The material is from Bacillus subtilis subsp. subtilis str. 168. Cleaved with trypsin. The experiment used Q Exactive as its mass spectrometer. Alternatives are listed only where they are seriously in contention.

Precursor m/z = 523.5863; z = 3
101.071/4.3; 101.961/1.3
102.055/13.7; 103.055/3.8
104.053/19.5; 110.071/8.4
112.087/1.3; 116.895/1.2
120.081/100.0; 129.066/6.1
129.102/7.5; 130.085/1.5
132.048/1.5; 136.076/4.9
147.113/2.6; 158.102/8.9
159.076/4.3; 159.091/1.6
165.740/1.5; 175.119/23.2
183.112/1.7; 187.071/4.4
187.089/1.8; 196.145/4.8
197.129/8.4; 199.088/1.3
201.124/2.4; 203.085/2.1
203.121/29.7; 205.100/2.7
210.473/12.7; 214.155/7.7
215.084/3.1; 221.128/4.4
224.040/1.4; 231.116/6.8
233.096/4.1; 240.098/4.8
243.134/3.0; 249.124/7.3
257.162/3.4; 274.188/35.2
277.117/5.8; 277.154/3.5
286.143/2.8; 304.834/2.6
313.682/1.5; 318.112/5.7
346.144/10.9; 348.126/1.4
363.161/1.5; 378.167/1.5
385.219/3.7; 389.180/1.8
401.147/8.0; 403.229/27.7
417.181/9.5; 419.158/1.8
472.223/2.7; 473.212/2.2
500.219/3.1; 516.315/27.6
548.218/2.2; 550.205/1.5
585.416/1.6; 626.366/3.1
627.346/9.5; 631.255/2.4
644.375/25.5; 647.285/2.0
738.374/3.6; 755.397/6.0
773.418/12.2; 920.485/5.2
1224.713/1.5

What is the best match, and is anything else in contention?
MVDAMTFEQIEVR
ID confidence: 0.99

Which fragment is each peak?
Imm-Q	101.071
Imm-E	102.055
Imm-M	104.053
Imm-R-NH3	112.087
Imm-F	120.081
int DA-CO	159.076
y1	175.119
int DA	187.071
int AM	203.085
a2	203.121
int MT-CO	205.100
int MT-H2O	215.084
int TF-CO	221.128
b2	231.116
int MT	233.096
int IE	243.134
int TF	249.124
y2-NH3	257.162
y2	274.188
int FE	277.117
int VDA	286.143
y5-H2O++	313.682
int DAM	318.112
b3	346.144
int TFE	378.167
y3-H2O	385.219
y3	403.229
b4	417.181
int DAMT	419.158
y4	516.315
b5	548.218
y5-H2O	626.366
y5-NH3	627.346
b6-H2O	631.255
y5	644.375
y6-H2O	755.397
y6	773.418
y7	920.485

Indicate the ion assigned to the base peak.
Ion: Imm-F. m/z: 120.081. Corresponds to the immonium ion of phenylalanine.

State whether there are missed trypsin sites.
No.

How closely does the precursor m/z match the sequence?
The error is -0.2 ppm, given a calculated m/z of 523.5864.

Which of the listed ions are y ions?
y1, y2, y3, y4, y5, y6 and y7.